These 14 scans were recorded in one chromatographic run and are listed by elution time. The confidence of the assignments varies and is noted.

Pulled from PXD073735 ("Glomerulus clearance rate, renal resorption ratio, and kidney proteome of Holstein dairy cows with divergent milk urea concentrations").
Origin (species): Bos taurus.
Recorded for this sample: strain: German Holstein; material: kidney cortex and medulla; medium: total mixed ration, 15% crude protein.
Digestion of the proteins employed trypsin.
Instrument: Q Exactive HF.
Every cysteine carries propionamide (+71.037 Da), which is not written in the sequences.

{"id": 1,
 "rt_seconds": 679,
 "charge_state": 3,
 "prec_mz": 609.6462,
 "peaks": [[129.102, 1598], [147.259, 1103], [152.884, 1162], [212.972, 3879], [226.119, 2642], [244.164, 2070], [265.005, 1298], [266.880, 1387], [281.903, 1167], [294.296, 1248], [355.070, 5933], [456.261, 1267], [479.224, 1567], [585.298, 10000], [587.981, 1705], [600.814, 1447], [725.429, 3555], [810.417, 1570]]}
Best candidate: RGELEPQM(ox)GSPQQKPK via the M+1 peak
Conf.: 0.90
PTMs: oxidation on M8 | Backbone bonds with an ion: 6 of 15 | Organism: Bos taurus
Ion assignments: y1-H2O+ 129.102 | internal PQ 226.119 | y2+ 244.164 | b4+ 456.261 | b8++ 479.224 | b5+ 585.298 | precursor-CH4SO+++ 587.981 | y6+ 725.429 | b7+ 810.417

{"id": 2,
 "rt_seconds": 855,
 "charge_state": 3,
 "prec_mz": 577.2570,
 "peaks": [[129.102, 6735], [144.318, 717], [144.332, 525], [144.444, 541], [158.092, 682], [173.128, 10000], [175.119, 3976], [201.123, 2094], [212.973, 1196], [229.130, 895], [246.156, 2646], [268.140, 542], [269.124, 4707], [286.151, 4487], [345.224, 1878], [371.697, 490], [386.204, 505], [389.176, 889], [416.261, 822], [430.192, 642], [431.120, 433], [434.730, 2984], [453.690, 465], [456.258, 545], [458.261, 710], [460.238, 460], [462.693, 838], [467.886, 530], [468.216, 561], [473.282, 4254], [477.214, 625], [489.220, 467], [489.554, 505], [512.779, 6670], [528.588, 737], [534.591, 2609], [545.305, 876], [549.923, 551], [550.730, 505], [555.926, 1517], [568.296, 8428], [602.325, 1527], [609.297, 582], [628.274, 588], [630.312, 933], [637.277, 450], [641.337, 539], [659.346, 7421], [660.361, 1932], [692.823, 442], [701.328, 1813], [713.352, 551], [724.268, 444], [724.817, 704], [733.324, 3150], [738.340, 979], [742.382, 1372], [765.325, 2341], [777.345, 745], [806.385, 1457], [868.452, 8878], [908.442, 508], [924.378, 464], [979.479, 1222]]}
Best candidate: SLKEGDMM(diox)M(ox)GEQVAR
Conf.: 0.50
Other contenders: SLKEGDM(diox)MM(ox)GEQVAR, probability 0.40
The doubt is over which residue is modified.
Organism: Bos taurus
Ion assignments (top candidate): y1-NH3+ 158.092 | a2+ 173.128 | y1+ 175.119 | b2+ 201.123 | y2-NH3+ 229.130 | y2+ 246.156 | y3+ 345.224 | internal KEGD 430.192 | b8-H2O++ 453.690 | y4-NH3+ 456.258 | b4+ 458.261 | b8++ 462.693 | y4+ 473.282 | y9++ 550.730 | precursor-CH4SO+++ 555.926 | y5+ 602.325 | b6+ 630.312 | y6-H2O+ 641.337 | y6+ 659.346 | y13-CH4SO++ 733.324 | y7-CH4SO+ 742.382 | y13++ 765.325 | y7+ 806.385 | b8+ 924.378

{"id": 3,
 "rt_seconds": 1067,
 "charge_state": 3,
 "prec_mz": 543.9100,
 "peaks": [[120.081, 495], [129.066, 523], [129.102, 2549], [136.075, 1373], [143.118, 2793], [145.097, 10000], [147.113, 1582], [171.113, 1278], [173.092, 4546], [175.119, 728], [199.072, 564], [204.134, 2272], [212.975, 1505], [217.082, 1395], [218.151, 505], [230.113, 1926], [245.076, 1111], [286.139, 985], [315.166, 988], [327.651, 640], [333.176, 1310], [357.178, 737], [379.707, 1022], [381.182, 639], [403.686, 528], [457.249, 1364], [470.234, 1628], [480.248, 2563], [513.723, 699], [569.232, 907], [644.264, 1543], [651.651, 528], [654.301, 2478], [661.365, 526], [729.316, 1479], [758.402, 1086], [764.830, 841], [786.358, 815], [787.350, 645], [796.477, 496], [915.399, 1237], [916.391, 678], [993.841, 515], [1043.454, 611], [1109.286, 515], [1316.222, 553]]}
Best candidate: TAGIDEQENW(ox)HEGK
Conf.: 0.75
Ion assignments: internal AG 129.066 | y1-H2O+ 129.102 | internal GI-CO 143.118 | a2+ 145.097 | y1+ 147.113 | internal GI 171.113 | b2+ 173.092 | y2+ 204.134 | internal DE-CO 217.082 | b3+ 230.113 | internal DE 245.076 | internal GID 286.139 | y3-H2O+ 315.166 | y5-H2O++ 327.651 | y3+ 333.176 | internal AGID 357.178 | y4+ 470.234 | y10++ 644.264 | y5-H2O+ 654.301 | y12++ 729.316 | y13++ 764.830 | y6+ 786.358 | y7+ 915.399 | y8+ 1043.454

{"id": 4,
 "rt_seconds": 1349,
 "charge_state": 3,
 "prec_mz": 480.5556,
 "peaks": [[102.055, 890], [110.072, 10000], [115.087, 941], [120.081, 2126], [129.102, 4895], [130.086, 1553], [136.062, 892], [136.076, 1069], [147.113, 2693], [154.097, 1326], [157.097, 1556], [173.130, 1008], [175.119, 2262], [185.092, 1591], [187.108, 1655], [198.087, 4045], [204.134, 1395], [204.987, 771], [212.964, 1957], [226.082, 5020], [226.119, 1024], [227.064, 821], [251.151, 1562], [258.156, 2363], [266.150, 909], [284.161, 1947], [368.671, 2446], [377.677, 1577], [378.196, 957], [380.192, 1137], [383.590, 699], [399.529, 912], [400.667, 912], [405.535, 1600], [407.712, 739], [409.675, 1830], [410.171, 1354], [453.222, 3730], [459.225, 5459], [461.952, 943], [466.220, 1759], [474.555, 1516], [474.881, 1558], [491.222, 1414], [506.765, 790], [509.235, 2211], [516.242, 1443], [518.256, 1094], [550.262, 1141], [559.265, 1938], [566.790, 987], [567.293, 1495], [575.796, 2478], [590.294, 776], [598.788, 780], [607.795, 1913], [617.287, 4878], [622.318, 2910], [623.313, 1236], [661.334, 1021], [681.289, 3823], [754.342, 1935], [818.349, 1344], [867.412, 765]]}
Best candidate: QD(-h2o)PSVLHTEEM(ox)R
Conf.: 0.50
Other contenders: QDPS(-h2o)VLHTEEM(ox)R, probability 0.35
The doubt is over which residue is modified.
Organism: Bos taurus
Ion assignments (top candidate): Imm-E 102.055 | Imm-H 110.072 | internal PS-CO 157.097 | y1+ 175.119 | internal PS 185.092 | internal SV 187.108 | a2+ 198.087 | b2+ 226.082 | internal LH 251.151 | y2-CH4SO+ 258.156 | internal PSV-H2O 266.150 | internal PSV 284.161 | y6-CH4SO++ 377.677 | b7++ 380.192 | y6-H2O++ 400.667 | y10+++ 405.535 | y6++ 409.675 | b4+ 410.171 | precursor-CH4SO+++ 459.225 | y7++ 466.220 | precursor-H2O+++ 474.555 | precursor-NH3+++ 474.881 | b5-H2O+ 491.222 | b5+ 509.235 | y4-CH4SO+ 516.242 | y9-H2O++ 550.262 | y9++ 559.265 | y10-CH4SO++ 575.796 | y10-H2O++ 598.788 | y10++ 607.795 | y5-CH4SO+ 617.287 | b6+ 622.318 | y5+ 681.289 | y6-CH4SO+ 754.342 | y6+ 818.349

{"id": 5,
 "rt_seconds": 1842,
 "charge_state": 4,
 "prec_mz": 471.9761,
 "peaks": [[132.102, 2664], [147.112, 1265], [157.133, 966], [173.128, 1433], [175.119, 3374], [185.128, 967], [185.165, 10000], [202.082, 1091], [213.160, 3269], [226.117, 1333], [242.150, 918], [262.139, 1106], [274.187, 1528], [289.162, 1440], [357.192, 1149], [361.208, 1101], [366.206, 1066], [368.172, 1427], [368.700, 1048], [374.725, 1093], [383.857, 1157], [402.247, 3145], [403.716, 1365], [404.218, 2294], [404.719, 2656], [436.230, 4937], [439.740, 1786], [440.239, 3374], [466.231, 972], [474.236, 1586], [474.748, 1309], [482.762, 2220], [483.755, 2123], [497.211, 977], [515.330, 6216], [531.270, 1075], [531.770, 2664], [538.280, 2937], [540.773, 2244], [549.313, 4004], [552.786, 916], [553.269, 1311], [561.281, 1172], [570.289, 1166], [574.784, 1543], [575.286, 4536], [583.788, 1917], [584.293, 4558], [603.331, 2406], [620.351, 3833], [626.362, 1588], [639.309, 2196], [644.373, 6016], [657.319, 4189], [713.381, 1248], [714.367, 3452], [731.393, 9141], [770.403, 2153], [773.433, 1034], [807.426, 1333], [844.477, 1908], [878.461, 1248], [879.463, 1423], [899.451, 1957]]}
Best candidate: M(ox)FHEETQTDKALFNR via the M+2 peak
Conf.: 0.95
Other contenders: MFH(ox)EETQTDKALFNR via the M+2 peak, probability 0.05
The doubt is over which residue is modified.
PTMs: oxidation on M1 | Backbone bonds with an ion: 7 of 14 | Organism: Bos taurus
Ion assignments (top candidate): y1+ 175.119 | y2+ 289.162 | b3-CH4SO+ 368.172 | y6++ 374.725 | y3+ 436.230 | y8++ 482.762 | b4-CH4SO+ 497.211 | y9-NH3++ 538.280 | y4+ 549.313 | y5+ 620.351

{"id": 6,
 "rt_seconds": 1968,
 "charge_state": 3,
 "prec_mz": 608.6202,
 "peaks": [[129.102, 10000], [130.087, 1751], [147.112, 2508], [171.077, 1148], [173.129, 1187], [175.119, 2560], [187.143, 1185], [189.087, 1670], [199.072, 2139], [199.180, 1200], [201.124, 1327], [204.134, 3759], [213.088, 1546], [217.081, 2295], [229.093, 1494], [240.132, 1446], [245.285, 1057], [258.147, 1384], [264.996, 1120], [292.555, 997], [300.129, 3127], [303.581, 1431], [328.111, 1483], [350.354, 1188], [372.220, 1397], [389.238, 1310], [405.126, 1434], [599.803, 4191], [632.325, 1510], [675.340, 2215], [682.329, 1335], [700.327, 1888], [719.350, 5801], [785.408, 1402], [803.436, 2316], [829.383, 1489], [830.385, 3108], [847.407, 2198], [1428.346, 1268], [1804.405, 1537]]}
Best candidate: ESEMKLEEQSDQLEK via the M+1 peak
Conf.: 0.90
PTMs: none | Backbone bonds with an ion: 6 of 14 | Organism: Bos taurus
Ion assignments: y1-H2O+ 129.102 | y1-NH3+ 130.087 | y1+ 147.112 | a2+ 189.087 | b2-H2O+ 199.072 | b2+ 217.081 | y2-H2O+ 258.147 | b3-H2O+ 328.111 | y3+ 389.238 | y5+ 632.325 | b6-H2O+ 700.327 | y6+ 719.350 | b7-H2O+ 829.383 | y7-NH3+ 830.385 | y7+ 847.407

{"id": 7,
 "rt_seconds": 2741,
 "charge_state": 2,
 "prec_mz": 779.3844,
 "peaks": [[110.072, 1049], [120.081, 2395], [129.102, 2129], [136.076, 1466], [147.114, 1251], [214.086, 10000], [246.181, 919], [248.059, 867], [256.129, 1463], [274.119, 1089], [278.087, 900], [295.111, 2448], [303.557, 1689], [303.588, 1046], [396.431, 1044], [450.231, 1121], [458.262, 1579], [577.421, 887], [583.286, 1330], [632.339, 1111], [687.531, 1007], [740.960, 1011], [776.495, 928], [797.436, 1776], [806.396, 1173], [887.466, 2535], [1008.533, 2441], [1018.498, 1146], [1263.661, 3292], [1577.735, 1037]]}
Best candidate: FM(ox)PASPNPELPDVK
Conf.: 0.90
PTMs: oxidation on M2 | Backbone bonds with an ion: 6 of 13
Ion assignments: Imm-F 120.081 | y1-H2O+ 129.102 | y1+ 147.114 | y2+ 246.181 | internal PAS 256.129 | b2+ 295.111 | y4+ 458.262 | b6-CH4SO+ 583.286 | y12++ 632.339 | y7+ 797.436 | y9+ 1008.533 | y12+ 1263.661

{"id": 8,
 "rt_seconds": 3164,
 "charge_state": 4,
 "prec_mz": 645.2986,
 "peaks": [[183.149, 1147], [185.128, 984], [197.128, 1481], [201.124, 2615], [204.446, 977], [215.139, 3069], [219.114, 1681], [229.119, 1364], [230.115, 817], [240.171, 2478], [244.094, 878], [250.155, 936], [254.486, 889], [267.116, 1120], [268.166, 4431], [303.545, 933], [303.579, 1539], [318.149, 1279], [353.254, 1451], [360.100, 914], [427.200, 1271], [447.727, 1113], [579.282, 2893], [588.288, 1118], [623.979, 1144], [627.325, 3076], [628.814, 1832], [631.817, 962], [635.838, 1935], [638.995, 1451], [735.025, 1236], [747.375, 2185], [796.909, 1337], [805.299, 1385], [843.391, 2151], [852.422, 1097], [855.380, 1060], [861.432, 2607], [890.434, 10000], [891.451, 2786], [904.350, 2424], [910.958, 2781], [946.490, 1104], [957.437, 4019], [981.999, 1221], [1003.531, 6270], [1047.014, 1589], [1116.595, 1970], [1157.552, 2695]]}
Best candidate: YMNGHSDVVM(ox)GLVSLNSESLHDR via the M+2 peak
Conf.: 0.45
Other contenders: YMN(deam)GHSDVVM(ox)GLVSLNSESLHDR via the M+1 peak, probability 0.45
A deamidated peptide is hard to tell from a heavier isotope of the unmodified one.
Ion assignments (top candidate): a2+ 267.116 | internal M(ox)GL 318.149 | y3+ 427.200 | y10++ 579.282 | y5+ 627.325 | y11++ 628.814 | b7+ 805.299 | y7+ 843.391 | b8+ 904.350 | y8+ 957.437 | y19-H2O++ 1047.014 | y10+ 1157.552

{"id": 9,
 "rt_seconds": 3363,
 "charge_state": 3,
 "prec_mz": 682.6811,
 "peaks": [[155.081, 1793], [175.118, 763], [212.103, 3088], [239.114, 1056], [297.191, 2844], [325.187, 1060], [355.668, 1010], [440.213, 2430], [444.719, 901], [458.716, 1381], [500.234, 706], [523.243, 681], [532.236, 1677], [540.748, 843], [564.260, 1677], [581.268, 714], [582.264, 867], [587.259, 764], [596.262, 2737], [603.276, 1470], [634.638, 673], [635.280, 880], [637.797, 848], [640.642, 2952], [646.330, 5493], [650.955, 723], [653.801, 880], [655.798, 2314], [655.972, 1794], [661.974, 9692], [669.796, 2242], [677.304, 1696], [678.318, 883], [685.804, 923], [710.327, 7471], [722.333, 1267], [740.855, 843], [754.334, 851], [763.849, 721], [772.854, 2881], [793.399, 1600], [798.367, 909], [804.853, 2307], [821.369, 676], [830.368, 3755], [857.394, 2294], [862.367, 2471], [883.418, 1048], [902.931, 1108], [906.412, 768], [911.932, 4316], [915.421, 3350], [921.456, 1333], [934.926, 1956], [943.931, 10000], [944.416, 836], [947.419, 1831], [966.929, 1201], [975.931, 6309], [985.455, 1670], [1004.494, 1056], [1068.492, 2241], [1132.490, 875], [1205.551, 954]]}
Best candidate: GSTFRPHDSFPKPSGKSGR via the M+1 peak
Conf.: 0.40
Other contenders: MPFTQSTHKLPETKMNR, probability 0.05
More than one peptide fits the precursor and some of the fragments.
Ion assignments (top candidate): y1+ 175.118 | b6+ 646.330 | b9+ 985.455

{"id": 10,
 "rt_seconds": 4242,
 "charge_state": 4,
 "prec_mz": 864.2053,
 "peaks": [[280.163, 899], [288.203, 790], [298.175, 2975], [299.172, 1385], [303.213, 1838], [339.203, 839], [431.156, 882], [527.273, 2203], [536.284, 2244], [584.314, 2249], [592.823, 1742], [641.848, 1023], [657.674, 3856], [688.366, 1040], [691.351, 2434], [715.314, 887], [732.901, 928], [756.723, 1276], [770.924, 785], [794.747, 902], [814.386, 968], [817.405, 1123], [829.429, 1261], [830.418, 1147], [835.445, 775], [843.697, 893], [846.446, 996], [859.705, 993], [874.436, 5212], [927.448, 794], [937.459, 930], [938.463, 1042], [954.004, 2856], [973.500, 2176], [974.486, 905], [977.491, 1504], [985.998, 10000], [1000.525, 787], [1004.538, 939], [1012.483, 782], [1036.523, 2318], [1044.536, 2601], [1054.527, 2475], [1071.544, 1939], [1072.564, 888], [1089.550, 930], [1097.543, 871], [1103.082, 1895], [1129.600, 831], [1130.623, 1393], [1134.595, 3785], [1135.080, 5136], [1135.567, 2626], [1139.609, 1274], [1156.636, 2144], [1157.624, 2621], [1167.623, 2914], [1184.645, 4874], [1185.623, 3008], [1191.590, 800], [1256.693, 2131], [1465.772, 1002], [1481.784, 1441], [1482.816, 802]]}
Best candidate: QGLYDRLPQLPVTPGM(ox)EGAGVVIAVGEGVNDRK via the M+2 peak
Conf.: 0.90
Other contenders: QGLYDRLPQLPVTP(ox)GMEGAGVVIAVGEGVNDRK via the M+2 peak, probability 0.10
The doubt is over which residue is modified.
PTMs: oxidation on M16 | Backbone bonds with an ion: 17 of 32 | Organism: Bos taurus
Ion assignments (top candidate): internal PVT-H2O 280.163 | internal PVT 298.175 | b3+ 299.172 | y2+ 303.213 | internal LPQ 339.203 | internal PGM(ox)E 431.156 | b9-H2O++ 527.273 | b9++ 536.284 | b10-NH3++ 584.314 | b10++ 592.823 | y20+++ 657.674 | y6+ 688.366 | y21+++ 691.351 | b13-NH3++ 732.901 | y23+++ 756.723 | y16++ 770.924 | y7+ 817.405 | b7-NH3+ 829.429 | y17++ 835.445 | b7+ 846.446 | y8+ 874.436 | y19++ 937.459 | y20-CH4SO++ 954.004 | y9+ 973.500 | y20-NH3++ 977.491 | y20++ 985.998 | y21++ 1036.523 | y10+ 1044.536 | b9-NH3+ 1054.527 | b9+ 1071.544 | b21-H2O++ 1089.550 | y23++ 1134.595 | y11-H2O+ 1139.609 | y11+ 1157.624 | b10-NH3+ 1167.623 | b10+ 1184.645 | y12+ 1256.693 | b13+ 1481.784

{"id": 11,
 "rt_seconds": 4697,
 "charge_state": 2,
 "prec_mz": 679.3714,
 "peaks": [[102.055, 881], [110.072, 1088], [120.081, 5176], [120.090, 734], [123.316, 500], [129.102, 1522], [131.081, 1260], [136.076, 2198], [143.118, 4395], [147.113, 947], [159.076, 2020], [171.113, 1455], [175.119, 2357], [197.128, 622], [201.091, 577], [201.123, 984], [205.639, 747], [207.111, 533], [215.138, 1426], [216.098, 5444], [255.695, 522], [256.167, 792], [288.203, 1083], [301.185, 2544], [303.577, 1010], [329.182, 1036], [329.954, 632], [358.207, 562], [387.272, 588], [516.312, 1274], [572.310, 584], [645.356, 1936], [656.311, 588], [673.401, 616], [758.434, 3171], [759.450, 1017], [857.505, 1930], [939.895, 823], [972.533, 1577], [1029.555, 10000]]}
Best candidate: SAGIGDVLEEVIR
Conf.: 0.99
PTMs: none | Backbone bonds with an ion: 11 of 12
Ion assignments: Imm-E 102.055 | a2+ 131.081 | internal GI-CO 143.118 | b2+ 159.076 | internal GI 171.113 | y1+ 175.119 | b3+ 216.098 | y2+ 288.203 | a4+ 301.185 | b4+ 329.182 | y3+ 387.272 | y4+ 516.312 | y5+ 645.356 | y6+ 758.434 | y7+ 857.505 | y8+ 972.533 | y9+ 1029.555

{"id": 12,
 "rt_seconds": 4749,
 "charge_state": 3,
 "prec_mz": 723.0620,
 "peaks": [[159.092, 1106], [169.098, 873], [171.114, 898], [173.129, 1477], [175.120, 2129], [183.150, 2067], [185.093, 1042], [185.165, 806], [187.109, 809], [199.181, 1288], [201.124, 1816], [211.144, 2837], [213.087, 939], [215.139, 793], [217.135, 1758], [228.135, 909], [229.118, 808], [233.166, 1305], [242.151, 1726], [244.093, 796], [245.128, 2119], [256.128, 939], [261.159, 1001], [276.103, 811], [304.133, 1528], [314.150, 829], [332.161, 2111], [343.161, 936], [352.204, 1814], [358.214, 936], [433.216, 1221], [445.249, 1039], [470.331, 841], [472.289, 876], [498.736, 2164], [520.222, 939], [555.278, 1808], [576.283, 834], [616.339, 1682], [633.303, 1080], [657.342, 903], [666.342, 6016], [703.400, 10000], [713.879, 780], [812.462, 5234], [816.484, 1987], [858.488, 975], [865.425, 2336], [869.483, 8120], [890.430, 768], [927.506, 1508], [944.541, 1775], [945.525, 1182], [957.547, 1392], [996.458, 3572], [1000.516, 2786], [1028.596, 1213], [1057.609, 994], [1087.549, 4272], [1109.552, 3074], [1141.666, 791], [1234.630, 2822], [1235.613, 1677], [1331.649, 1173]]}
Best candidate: M(ox)QPHLLEMLIQLPASSITK via the M+1 peak
Conf.: 0.90
PTMs: oxidation on M1 | Backbone bonds with an ion: 7 of 18 | Organism: Bos taurus
Ion assignments: internal PAS 256.128 | b2+ 276.103 | internal PASS 343.161 | y7++ 352.204 | internal MLI 358.214 | b7++ 433.216 | b8++ 498.736 | b9++ 555.278 | y7+ 703.400 | y8+ 816.484 | b7+ 865.425 | y9+ 944.541 | b8+ 996.458 | b9+ 1109.552

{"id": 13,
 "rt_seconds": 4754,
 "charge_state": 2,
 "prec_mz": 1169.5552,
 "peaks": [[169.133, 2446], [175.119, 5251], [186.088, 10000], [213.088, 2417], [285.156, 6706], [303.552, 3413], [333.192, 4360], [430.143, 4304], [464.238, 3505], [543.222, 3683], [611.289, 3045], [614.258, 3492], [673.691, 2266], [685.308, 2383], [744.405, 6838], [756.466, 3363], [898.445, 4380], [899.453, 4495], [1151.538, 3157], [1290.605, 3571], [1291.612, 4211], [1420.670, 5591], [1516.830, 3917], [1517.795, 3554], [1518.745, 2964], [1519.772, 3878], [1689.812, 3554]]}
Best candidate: GQVIDASM(ox)VEGTAYLSSFMWK via the M+2 peak
Conf.: 0.90
PTMs: oxidation on M8 | Backbone bonds with an ion: 7 of 20
Ion assignments: b2+ 186.088 | b3+ 285.156 | y2+ 333.192 | y3+ 464.238 | y7+ 898.445 | y7+ isotope 899.453 | y11+ 1290.605 | y11+ isotope 1291.612 | y13+ 1518.745

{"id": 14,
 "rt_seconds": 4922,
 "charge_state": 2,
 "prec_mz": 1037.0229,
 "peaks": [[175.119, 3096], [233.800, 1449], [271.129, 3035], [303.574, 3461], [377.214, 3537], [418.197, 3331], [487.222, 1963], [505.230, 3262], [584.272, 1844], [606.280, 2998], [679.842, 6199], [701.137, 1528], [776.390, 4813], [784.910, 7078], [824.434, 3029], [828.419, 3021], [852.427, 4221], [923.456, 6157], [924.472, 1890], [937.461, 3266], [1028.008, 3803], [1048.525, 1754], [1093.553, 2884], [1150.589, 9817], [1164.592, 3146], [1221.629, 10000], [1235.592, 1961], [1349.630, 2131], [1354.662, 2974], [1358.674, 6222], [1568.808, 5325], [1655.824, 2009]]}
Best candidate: (fo)-ELFSPLHALNFGIGGDTTR
Conf.: 0.90
PTMs: formylation on the N-terminus | Backbone bonds with an ion: 12 of 18
Ion assignments: y1+ 175.119 | b2+ 271.129 | y3+ 377.214 | b3+ 418.197 | b4-H2O+ 487.222 | b4+ 505.230 | b5-H2O+ 584.272 | y6+ 606.280 | y13++ 679.842 | y8+ 776.390 | y15++ 784.910 | a7+ 824.434 | y16++ 828.419 | b7+ 852.427 | b8+ 923.456 | precursor-H2O++ 1028.008 | b10+ 1150.589 | y12+ 1221.629 | b12+ 1354.662 | y13+ 1358.674 | y15+ 1568.808 | y16+ 1655.824